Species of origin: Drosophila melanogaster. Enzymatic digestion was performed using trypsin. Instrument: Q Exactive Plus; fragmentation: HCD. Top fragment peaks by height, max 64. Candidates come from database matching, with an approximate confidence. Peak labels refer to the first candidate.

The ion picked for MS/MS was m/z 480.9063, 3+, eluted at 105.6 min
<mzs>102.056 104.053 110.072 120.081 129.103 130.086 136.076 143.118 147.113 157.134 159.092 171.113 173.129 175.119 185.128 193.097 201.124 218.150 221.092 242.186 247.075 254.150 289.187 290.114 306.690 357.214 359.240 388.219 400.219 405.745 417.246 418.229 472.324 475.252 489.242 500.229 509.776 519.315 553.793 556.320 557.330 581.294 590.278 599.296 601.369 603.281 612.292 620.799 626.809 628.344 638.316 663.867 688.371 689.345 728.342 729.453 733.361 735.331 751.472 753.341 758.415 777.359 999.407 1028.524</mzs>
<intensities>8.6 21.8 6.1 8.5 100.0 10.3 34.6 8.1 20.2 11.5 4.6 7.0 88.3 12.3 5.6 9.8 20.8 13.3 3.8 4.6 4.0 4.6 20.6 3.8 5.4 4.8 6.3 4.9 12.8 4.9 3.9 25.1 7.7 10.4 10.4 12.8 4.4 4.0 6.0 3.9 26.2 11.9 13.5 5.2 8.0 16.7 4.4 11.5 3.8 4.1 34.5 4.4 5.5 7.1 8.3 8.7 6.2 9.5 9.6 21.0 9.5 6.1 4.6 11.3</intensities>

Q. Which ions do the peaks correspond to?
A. 147.11 y1 +K, 218.15 y2 +A, 289.19 y3 +A, 418.23 y4 +E, 581.29 y5 +Y, 638.32 y6 +G, 753.34 y7 +D, 999.41 y9 +DM, 620.80 y11^2 +KI, 201.12 b2 +SL, 557.33 b5 +KID, 688.37 b6 +M, 129.10 y1-H2O, 130.09 y1-NH3, 400.22 y4-H2O, 735.33 y7-H2O, 603.28 b11-H2O^2, 173.13 a2, 193.10 int GY-CO, 221.09 int GY, 242.19 int LK, 247.08 int DM, 357.21 int KID, 102.06 immonium E, 104.05 immonium M, 136.08 immonium Y

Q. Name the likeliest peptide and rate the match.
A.
  SLKIDMDGYEAAK	high, 99%
Further peaks fit a co-eluting peptide: LGLKPLEVDSGPSK [z=3] - 171.11 b2, 388.22 y4, 475.25 y5, 590.28 y6, 689.35 y7, 751.47 b7, 1028.52 y10